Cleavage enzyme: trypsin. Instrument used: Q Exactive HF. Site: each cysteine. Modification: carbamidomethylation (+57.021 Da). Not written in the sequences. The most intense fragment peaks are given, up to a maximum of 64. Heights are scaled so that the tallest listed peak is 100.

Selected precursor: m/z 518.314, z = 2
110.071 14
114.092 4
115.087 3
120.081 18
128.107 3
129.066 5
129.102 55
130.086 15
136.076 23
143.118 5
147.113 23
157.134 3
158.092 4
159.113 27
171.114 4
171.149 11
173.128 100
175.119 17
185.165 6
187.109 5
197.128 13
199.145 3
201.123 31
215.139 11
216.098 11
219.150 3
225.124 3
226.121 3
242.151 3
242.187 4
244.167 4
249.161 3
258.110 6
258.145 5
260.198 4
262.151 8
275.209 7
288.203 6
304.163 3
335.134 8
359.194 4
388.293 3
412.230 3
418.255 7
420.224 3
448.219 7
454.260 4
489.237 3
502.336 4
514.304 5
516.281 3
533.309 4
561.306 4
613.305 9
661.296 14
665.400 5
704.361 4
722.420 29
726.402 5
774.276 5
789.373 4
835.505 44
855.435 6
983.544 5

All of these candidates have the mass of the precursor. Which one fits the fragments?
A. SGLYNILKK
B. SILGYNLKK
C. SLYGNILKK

(B)
Counting the matched b and y ions gives 4 for A, 9 for B and 6 for C.

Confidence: 0.99
Peak annotations: 129.102 y1-H2O+, 130.086 y1-NH3+, 136.076 immonium Y, 143.118 internal-LG-CO, 147.113 y1+, 171.114 internal-LG, 173.128 a2+, 201.123 b2+, 242.187 internal-LK, 275.209 y2+, 335.134 internal-GYN, 388.293 y3+, 418.255 y7++, 448.219 internal-LGYN, 502.336 y4+, 516.281 b5-H2O+, 665.400 y5+, 722.420 y6+, 835.505 y7+